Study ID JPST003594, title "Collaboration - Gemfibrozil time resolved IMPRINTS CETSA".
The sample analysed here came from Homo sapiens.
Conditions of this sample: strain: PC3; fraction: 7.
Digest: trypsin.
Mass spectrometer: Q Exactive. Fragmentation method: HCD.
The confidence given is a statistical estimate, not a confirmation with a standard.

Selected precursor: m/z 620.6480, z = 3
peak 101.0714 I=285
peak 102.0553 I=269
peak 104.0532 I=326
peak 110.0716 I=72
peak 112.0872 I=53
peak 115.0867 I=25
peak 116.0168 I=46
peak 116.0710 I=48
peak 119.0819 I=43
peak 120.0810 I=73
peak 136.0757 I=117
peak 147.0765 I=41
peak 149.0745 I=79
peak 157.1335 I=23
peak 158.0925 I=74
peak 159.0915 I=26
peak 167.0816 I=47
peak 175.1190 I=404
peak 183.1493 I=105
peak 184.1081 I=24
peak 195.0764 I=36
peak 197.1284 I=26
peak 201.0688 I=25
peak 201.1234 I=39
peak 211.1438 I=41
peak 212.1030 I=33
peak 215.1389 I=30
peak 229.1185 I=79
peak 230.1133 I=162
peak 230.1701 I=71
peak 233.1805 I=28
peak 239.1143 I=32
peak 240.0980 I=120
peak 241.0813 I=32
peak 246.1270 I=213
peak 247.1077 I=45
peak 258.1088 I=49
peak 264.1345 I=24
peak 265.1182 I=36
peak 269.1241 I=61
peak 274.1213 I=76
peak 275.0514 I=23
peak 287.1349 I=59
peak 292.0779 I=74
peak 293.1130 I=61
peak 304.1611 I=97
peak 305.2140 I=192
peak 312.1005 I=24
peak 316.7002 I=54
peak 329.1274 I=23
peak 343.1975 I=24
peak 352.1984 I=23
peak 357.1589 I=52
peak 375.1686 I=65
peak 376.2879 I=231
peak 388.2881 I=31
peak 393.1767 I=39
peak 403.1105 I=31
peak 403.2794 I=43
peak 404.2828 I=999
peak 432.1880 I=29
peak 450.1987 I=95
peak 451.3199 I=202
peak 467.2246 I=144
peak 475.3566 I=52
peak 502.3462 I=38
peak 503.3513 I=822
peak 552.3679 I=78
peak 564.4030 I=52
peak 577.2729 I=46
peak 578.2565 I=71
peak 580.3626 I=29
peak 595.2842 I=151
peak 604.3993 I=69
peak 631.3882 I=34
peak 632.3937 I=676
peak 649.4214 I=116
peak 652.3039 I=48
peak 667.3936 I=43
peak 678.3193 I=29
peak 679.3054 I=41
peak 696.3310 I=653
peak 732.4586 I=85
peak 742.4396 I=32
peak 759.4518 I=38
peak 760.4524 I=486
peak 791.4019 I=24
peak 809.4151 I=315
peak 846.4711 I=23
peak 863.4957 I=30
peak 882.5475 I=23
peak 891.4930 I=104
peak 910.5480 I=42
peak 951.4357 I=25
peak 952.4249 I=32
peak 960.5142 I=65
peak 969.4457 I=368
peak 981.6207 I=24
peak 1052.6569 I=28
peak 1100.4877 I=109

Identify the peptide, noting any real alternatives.
- [TMTpro]-VVEQMC[Carbamidomethyl]ITQYER | confident, 99%

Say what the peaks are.
imm(Q)	101.0714
imm(E)	102.0553
imm(M)	104.0532
imm(R-NH3)	112.0872
imm(Y)	136.0757
y1-NH3	158.0925
y1	175.1190
IT-H2O internal	197.1284
VE-CO internal	201.1234
TQ-H2O internal	212.1030
IT internal	215.1389
VE internal	229.1185
TQ internal	230.1133
EQ-H2O internal	240.0980
C[Carbamidomethyl]I-CO internal	246.1270
EQ internal	258.1088
YE-CO internal	265.1182
C[Carbamidomethyl]I internal	274.1213
y2-NH3	287.1349
MC[Carbamidomethyl] internal	292.0779
YE internal	293.1130
y2	304.1611
whole tag	305.2140
ITQ internal	343.1975
C[Carbamidomethyl]IT-H2O internal	357.1589
C[Carbamidomethyl]IT internal	375.1686
a1	376.2879
TQY internal	393.1767
b1	404.2828
y3-NH3	450.1987
y3	467.2246
a2	475.3566
b2	503.3513
y4-H2O	577.2729
y4-NH3	578.2565
y4	595.2842
a3	604.3993
b3	632.3937
y5-H2O	678.3193
y5	696.3310
a4	732.4586
b4-H2O	742.4396
b4	760.4524
y6-H2O	791.4019
y6	809.4151
a5	863.4957
b5	891.4930
y7-H2O	951.4357
y7-NH3	952.4249
y7	969.4457
y8	1100.4877

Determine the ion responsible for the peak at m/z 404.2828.
m/z 404.2828: b1, the first residue (V), charge 1+.

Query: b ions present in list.
b1, b2, b3, b4 and b5.

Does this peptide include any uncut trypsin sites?
Missed sites: 0.